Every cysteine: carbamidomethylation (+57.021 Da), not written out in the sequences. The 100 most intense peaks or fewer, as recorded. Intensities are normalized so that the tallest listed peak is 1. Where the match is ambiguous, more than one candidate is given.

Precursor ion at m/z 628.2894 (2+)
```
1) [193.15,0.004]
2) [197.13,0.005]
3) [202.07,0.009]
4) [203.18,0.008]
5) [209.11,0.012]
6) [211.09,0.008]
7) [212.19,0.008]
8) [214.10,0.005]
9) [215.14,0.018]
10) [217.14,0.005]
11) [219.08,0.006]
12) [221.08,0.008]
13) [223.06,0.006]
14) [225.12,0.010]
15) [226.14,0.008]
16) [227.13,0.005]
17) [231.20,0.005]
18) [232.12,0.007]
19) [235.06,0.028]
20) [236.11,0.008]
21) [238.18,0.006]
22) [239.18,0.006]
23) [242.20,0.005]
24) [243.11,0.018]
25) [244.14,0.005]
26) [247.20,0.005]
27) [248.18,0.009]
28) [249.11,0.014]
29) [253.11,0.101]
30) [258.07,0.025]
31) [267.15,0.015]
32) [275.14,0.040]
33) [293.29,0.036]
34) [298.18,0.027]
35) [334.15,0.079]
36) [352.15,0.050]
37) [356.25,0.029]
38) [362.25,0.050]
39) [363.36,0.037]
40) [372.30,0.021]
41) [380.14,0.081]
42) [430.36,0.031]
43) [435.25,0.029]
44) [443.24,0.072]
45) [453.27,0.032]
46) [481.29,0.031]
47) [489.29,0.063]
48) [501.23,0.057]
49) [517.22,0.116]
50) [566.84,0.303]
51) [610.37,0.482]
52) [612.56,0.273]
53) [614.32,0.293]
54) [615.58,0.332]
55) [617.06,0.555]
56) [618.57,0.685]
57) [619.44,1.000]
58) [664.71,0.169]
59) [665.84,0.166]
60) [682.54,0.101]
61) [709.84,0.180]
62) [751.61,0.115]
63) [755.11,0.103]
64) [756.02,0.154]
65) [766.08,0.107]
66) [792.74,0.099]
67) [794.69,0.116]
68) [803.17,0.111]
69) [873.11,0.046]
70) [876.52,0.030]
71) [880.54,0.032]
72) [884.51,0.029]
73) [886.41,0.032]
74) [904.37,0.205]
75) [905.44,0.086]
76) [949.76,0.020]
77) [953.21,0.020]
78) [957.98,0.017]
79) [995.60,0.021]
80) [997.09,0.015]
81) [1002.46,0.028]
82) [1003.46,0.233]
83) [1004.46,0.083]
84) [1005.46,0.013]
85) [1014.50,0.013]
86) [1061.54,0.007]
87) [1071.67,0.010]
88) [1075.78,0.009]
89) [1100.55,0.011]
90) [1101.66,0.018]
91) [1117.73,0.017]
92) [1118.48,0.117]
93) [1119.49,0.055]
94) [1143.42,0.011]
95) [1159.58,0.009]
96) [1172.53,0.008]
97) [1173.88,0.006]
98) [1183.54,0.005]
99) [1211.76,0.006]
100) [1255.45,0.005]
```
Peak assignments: 356.25 [y(4)]; 443.24 [y(5)]; 904.37 [y(9)]; 1003.46 [y(10)]; 1118.48 [y(11)]; 253.11 [b(2)]; 352.15 [b(3)]; 453.27 [b(4)]; 886.41 [y(9)-H2O]; 235.06 [b(2)-H2O]; 334.15 [b(3)-H2O]; 435.25 [b(4)-H2O]; 619.44 [prec-H2O^2]; 905.44 [y(9)+i]; 1004.46 [y(10)+i]; 1119.49 [y(11)+i]
First choice: HDVTCTVSGGGR(+10.01) (0.99)
Error: -0.6 ppm
Bonds covered: 6 of 11
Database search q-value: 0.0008
From protein: Small ribosomal subunit protein uS9m (MRPS9, P82933)
Species: Homo sapiens
Neutral mass: 1254.564 Da
Order not shown by the fragments: C5-V7, G9-R12

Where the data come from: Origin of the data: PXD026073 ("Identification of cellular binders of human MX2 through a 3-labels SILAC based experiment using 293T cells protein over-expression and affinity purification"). This one is from Homo sapiens. Sample conditions: strain: 293T; material: cell lysate; extract: streptavidin affinity purification. Protease for the digest: trypsin. Spectra from LTQ Orbitrap Velos. The fragment scans are low resolution (about ±0.5 m/z).